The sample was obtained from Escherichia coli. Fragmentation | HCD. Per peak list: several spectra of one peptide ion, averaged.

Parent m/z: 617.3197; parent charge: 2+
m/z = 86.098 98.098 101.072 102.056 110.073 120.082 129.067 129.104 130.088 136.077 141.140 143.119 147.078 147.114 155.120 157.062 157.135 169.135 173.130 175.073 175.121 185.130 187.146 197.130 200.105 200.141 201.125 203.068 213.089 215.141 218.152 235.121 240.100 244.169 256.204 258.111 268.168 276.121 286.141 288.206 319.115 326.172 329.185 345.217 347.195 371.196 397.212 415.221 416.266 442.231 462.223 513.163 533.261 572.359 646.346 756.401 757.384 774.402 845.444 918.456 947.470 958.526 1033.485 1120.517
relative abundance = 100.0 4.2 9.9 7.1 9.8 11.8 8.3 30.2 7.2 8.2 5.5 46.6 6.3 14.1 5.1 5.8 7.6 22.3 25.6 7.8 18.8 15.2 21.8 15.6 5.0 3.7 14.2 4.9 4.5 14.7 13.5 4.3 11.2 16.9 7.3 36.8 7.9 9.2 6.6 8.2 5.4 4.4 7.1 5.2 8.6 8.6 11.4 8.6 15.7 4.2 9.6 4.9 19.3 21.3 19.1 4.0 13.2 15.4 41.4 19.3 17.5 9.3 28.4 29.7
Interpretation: SSTLAQLADEAK
P(correct): 0.99
Not ruled out: nothing close
Calculated monoisotopic mass: 1232.6248 Da
Matched intensity: 55%
From protein: Bacterial non-heme ferritin-like protein (ftnB, P0A9A2)
Location: 98-109
Order not fixed by the main ion series: none
Fragment ions: imm. L/I (86.098), imm. Q (101.072), imm. E (102.056), y1-H2O (129.104), y1-NH3 (130.088), a2 (147.078), y1 (147.114), b2-H2O (157.062), int. LA-CO (157.135), b2 (175.073), int. LA (185.130), int. TL-CO (187.146), int. TL-H2O (197.130), int. AQ (200.105), y2-H2O (200.141), y2-NH3 (201.125), int. TL (215.141), y2 (218.152), b3-H2O (258.111), b3 (276.121), y3-H2O (329.185), y3 (347.195), b4-H2O (371.196), b5-H2O (442.231), y4 (462.223), y5 (533.261), y6 (646.346), y7-H2O (756.401), y7-NH3 (757.384), y7 (774.402), y8 (845.444), y9 (958.526)